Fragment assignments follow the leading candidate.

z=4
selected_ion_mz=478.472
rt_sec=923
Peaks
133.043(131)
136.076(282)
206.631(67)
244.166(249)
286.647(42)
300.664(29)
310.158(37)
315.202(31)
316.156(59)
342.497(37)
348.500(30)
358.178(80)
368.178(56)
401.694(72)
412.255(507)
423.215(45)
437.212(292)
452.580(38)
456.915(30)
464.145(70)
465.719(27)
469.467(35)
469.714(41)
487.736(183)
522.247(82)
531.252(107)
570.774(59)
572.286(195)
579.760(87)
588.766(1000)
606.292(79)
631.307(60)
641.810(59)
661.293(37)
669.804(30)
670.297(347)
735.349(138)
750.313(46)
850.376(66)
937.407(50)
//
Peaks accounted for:
b11++ 588.766
y4 412.255
b12++ 670.297
b8++ 437.212
imm(Y) 136.076
y2 244.166
y5 572.286
b9++ 487.736
y6 735.349
imm(C(cam)) 133.043
b10++ 531.252
b11-H2O++ 579.760
b10-H2O++ 522.247
b6++ 358.178
b7++ 401.694
y4++ 206.631
y7 850.376
y6++ 368.178
y8 937.407
b13++ 750.313
y5++ 286.647
b12-H2O++ 661.293
y3 315.202
b5++ 300.664
Leading candidate: RRTADDSATSDYC(+57.02)PAPK (confident, 99%)
Mods: carbamidomethylation on C13; Theoretical neutral mass: 1909.8588 Da

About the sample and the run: Sample conditions: run type: standard. Dissociation method: HCD. The sample consists of synthetic peptides.